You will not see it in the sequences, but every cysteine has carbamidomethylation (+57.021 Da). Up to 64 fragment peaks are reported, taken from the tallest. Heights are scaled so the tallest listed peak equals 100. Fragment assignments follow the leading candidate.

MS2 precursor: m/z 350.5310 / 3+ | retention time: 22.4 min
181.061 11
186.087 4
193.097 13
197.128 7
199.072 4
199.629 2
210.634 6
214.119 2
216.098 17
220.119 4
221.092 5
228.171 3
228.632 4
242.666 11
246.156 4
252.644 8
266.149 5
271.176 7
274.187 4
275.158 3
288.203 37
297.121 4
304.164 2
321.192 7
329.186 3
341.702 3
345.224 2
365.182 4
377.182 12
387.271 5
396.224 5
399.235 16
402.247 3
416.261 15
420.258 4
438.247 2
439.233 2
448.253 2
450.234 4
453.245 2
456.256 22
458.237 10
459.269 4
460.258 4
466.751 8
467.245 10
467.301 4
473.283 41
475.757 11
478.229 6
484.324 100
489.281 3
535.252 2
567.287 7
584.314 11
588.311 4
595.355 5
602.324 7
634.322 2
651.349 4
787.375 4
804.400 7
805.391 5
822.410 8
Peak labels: [(228.171, "b2"), (228.632, "y4-17^2"), (271.176, "y2-17"), (288.203, "y2"), (399.235, "y3-17"), (416.261, "y3"), (420.258, "a4"), (448.253, "b4"), (456.256, "y4-17"), (466.751, "y8-18^2"), (467.245, "y8-17^2"), (473.283, "y4"), (475.757, "y8^2"), (478.229, "internal-KGYE"), (584.314, "y5-18"), (602.324, "y5"), (634.322, "b6"), (804.400, "y7-18"), (805.391, "y7-17"), (822.410, "y7")]
Candidate: VKGYEGQLR
Confidence: high
Chemical formula: C46H76N14O14
Monoisotopic mass: 1048.5665 Da
Share of listed intensity explained: 42%
Organism: Homo sapiens
Observed mass: 1048.571 Da
Order not shown by the fragments: G3-Y4, L8-R9

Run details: The origin of the sample is Homo sapiens. Experimental condition: material: exosomes (extracellular vesicles) from AML blasts; clinical group: acute myeloid leukemia; method: LC-MS/MS, Q Exactive. The protease used was trypsin. Fragmentation = HCD.